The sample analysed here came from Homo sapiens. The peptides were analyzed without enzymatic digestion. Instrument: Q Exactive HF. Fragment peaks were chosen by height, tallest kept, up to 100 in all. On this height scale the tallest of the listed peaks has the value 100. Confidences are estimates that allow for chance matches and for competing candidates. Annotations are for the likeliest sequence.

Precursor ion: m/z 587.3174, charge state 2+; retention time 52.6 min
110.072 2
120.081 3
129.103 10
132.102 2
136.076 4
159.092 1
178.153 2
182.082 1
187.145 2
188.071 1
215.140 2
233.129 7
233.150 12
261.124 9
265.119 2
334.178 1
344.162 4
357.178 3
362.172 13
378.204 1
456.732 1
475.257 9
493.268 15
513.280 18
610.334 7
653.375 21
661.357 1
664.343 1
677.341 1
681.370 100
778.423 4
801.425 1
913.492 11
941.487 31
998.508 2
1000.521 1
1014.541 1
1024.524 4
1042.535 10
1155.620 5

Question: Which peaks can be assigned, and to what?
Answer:
132.102,y1
233.150,y2
493.268,y4
661.357,y6
513.280,b4
610.334,b5
681.370,b6
778.423,b7
941.487,b8
1042.535,b9
215.140,y2-H2O
378.204,y3-H2O
475.257,y4-H2O
664.343,b6-NH3
1024.524,b9-H2O
653.375,a6
913.492,a8
1014.541,a9
233.129,int PY-CO
261.124,int PY
265.119,int YT
344.162,int PYT-H2O
357.178,int EIN
362.172,int PYT
136.076,immonium Y

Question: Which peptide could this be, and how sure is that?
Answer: REINPAPYTI, 99%

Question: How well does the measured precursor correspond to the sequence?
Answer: The computed m/z is 587.3168; the error is therefore +1.1 ppm.